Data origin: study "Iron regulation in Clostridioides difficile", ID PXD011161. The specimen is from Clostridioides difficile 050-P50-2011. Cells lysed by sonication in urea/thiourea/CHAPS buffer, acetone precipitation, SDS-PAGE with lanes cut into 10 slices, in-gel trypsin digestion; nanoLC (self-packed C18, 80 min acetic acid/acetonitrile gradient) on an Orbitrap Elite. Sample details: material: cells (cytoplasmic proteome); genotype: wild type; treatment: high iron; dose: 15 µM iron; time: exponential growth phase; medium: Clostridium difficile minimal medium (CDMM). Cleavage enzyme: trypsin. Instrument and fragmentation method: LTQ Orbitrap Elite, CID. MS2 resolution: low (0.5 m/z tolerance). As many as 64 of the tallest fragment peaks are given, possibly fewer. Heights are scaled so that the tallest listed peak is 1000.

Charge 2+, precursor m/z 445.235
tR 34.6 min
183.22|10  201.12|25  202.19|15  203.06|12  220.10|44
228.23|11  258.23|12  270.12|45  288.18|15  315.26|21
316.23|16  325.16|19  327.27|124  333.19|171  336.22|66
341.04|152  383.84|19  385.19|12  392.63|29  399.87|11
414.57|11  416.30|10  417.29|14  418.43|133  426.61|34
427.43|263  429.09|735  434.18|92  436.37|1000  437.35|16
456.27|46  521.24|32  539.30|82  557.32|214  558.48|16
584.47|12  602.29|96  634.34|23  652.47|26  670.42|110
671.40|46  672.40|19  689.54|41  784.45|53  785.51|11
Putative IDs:
- LSSPATLNS (99%)
Modifications: none
Formula: C37H64N10O15
Bond coverage: 6 of 8
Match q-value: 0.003
Organism: Sus scrofa
Cleavage: one end was not made by the enzyme
Explained peaks: y2 +NS (220.10); y3 +L (333.19); y4 +T (434.18); y6 +PA (602.29); b2 +LS (201.12); b5 +SPA (456.27); b6 +T (557.32); b7 +L (670.42); b8 +N (784.45); y3-H2O (315.26); b3-H2O (270.12); b6-H2O (539.30); b7-H2O (652.47); p-H2O++ (436.37); b6 iso1 (558.48); b8 iso1 (785.51)